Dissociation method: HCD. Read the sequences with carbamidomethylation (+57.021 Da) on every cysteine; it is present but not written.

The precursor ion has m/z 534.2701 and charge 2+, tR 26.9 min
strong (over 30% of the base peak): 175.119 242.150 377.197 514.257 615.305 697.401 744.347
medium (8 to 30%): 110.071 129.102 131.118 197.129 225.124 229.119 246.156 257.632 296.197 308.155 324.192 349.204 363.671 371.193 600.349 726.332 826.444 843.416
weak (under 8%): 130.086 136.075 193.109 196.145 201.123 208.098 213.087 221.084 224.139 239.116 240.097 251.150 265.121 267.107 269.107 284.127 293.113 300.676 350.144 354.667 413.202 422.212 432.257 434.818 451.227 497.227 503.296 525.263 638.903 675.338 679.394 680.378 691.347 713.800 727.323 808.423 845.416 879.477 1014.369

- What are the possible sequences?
  (pyro)-QLVETHMAR
Assignment confidence: very strong

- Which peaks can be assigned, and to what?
  m/z 175.119: y1
m/z 246.156: y2
m/z 377.197: y3
m/z 514.257: y4
m/z 257.632: y4++
m/z 615.305: y5
m/z 308.155: y5++
m/z 744.347: y6
m/z 843.416: y7
m/z 422.212: y7++
m/z 225.124: b2
m/z 324.192: b3
m/z 691.347: b6
m/z 497.227: y4-NH3
m/z 726.332: y6-H2O
m/z 727.323: y6-NH3
m/z 363.671: y6-H2O++
m/z 413.202: y7-H2O++
m/z 208.098: b2-NH3
m/z 197.129: a2
m/z 296.197: a3
m/z 525.263: p-H2O++
m/z 201.123: int(VE-CO)
m/z 229.119: int(VE)
m/z 239.116: int(TH)
m/z 269.107: int(HM)
m/z 110.071: imm H

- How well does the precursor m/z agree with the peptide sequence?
  theoretical_mz=534.2688; error=+2.5 ppm.